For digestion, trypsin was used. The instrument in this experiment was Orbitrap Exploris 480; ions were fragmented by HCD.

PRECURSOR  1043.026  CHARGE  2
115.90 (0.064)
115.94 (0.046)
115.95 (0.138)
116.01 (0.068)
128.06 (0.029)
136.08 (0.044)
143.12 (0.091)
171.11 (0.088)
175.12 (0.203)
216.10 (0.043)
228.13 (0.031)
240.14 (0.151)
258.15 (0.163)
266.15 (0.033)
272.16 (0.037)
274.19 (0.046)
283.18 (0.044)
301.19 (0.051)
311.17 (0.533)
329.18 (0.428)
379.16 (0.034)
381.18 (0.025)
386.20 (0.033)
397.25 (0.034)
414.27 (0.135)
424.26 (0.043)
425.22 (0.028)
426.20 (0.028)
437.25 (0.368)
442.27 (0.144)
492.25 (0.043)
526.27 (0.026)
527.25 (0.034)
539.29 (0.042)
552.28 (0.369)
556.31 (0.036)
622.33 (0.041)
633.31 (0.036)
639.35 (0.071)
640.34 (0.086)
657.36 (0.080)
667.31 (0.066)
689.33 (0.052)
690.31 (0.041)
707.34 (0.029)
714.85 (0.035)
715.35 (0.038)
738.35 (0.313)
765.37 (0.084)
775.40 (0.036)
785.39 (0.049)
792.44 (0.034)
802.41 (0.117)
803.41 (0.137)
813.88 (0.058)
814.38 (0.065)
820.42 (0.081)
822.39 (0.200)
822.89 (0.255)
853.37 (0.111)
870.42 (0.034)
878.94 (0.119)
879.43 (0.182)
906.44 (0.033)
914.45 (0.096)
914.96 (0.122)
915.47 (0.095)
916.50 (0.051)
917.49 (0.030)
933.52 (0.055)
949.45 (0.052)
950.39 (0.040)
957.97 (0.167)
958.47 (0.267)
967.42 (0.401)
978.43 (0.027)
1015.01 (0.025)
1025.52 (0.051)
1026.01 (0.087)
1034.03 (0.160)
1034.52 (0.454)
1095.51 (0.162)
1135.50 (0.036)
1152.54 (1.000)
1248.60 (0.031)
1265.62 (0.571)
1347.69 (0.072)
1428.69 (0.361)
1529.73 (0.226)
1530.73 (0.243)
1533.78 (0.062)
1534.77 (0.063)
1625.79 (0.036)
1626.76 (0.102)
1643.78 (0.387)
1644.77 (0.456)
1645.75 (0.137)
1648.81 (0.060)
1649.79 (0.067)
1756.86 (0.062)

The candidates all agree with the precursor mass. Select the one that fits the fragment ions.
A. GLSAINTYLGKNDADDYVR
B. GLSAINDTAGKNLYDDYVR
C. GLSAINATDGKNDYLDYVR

Answer: A
Ion matches (b and y): 31 for A, 21 for B and 20 for C.

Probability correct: 0.99
Assignments:
  1152.54 y(10)
  1265.62 y(11)
  311.17 b(4)-H2O
  1644.77 y(14) iso1
  1034.52 precursor-NH3++
  329.18 b(4)
  967.42 y(8)
  1643.78 y(14)
  552.28 y(4)
  437.25 y(3)
  1428.69 y(12)
  738.35 y(6)
  958.47 y(17)++ iso1
  822.89 y(14)++ iso1
  1530.73 y(13) iso1
  1529.73 y(13)
  175.12 y(1)
  822.39 y(14)++
  879.43 y(15)++ iso1
  957.97 y(17)++
  258.15 b(3)
  1095.51 y(9)
  240.14 b(3)-H2O
  442.27 b(5)
  803.41 b(8)-NH3
  414.27 a(5)
  914.96 y(16)++ iso1
  878.94 y(15)++
  802.41 b(8)-H2O
  853.37 y(7)
  1626.76 y(14)-NH3
  914.45 y(16)++
  143.12 a(2)
  171.11 b(2)
  640.34 b(7)-NH3
  765.37 y(13)++
  820.42 b(8)
  657.36 b(7)
  1347.69 b(13)
  639.35 b(7)-H2O
  667.31 y(5)
  814.38 y(14)-NH3++ iso1
  1534.77 b(15) iso1
  1533.78 b(15)
  1756.86 y(15)
  813.88 y(14)-NH3++
  933.52 b(9)
  949.45 y(17)-NH3++
  301.19 a(4)
  274.19 y(2)
  136.08 Imm-Y
  424.26 b(5)-H2O
  216.10 internal NT
  492.25 internal INTY
  539.29 b(6)-NH3
  950.39 y(8)-NH3
  715.35 y(12)++ iso1
  272.16 internal LSA
  556.31 b(6)
  1135.50 y(10)-NH3
  714.85 y(12)++
  870.42 y(15)-NH3++
  379.16 internal NTY
  386.20 internal SAIN
  228.13 internal IN
  1248.60 y(11)-NH3